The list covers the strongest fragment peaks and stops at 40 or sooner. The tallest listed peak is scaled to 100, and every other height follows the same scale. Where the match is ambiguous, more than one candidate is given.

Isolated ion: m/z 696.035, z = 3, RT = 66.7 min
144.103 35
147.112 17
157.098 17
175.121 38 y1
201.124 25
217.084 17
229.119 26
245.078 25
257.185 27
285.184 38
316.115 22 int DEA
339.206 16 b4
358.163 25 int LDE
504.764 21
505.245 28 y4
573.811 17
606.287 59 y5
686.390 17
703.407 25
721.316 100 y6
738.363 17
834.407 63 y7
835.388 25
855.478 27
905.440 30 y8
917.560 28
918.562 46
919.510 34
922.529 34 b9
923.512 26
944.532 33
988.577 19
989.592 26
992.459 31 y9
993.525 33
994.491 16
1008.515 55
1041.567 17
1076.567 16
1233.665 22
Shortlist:
1) APGIILLDEATSALDTSNER - 0.90
Calculated mass: 2085.0590 Da
Matched intensity: 37%
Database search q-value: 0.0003
Source protein: ATP-binding cassette sub-family B member 6 (ABCB6, Q9NP58)
Measured neutral mass: 2085.083 Da

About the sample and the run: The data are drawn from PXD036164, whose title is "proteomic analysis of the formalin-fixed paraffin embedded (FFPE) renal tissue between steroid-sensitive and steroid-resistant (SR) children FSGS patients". Organism of origin: Homo sapiens. Pediatric focal segmental glomerulosclerosis patients were compared by steroid response to find proteins and pathways linked to steroid resistance. Formalin-fixed paraffin-embedded renal biopsies from steroid-sensitive and steroid-resistant patients were profiled by label-free LC-MS/MS proteomics. Experimental condition: material: kidney biopsy, formalin-fixed paraffin-embedded; clinical group: focal segmental glomerulosclerosis (children). Protease used: trypsin. For these measurements the instrument was Q Exactive HF and fragmentation was done by HCD.